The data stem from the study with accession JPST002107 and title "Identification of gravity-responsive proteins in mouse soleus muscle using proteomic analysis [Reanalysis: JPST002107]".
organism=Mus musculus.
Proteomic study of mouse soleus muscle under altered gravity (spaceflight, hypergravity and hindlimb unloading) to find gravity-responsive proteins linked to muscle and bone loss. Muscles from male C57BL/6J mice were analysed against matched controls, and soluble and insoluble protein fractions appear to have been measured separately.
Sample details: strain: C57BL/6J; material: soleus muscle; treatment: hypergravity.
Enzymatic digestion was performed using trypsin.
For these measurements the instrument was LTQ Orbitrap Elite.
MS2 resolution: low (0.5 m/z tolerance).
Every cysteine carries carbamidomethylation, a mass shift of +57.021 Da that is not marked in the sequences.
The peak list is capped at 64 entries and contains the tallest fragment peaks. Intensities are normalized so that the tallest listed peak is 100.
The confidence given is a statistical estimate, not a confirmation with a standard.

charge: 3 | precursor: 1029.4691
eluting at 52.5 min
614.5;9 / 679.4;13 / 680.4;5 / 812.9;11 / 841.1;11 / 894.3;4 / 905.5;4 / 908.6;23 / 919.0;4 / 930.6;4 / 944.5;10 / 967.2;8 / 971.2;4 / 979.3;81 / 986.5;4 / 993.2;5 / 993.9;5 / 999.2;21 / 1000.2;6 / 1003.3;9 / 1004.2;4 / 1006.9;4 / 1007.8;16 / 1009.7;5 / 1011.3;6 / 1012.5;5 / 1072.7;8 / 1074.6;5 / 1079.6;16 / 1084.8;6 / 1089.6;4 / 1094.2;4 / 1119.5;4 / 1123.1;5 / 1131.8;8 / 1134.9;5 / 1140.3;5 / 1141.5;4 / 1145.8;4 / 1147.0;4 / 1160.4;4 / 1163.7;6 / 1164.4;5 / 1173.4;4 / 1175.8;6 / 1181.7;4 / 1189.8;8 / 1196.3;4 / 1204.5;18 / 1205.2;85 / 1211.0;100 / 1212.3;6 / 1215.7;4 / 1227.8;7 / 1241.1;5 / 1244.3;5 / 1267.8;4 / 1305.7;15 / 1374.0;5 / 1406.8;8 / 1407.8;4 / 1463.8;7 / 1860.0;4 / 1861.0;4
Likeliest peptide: GLP[+15.9949]GPP[+15.9949]GAP[+15.9949]GPQGFQGP[+15.9949]PGEPGEP[+15.9949]GGSGPM[+15.9949]GPR [15%]; else GLP[+15.9949]GP[+15.9949]PGAP[+15.9949]GPQGFQGPP[+15.9949]GEPGEP[+15.9949]GGSGPM[+15.9949]GPR [15%]
Measured neutral mass: 3085.385 Da
Fragment ions (first sequence):
m/z 614.5: y13^2+
m/z 679.4: b8
m/z 680.4: b8 isotope
m/z 841.1: y18^2+
m/z 930.6: b20^2+
m/z 944.5: y10
m/z 979.3: b21^2+
m/z 1007.8: b22^2+
m/z 1074.6: b12
m/z 1131.8: b13
m/z 1204.5: y25^2+
m/z 1227.8: y13
m/z 1406.8: b15
m/z 1407.8: b15 isotope
m/z 1463.8: b16
m/z 1860.0: b20
m/z 1861.0: b20 isotope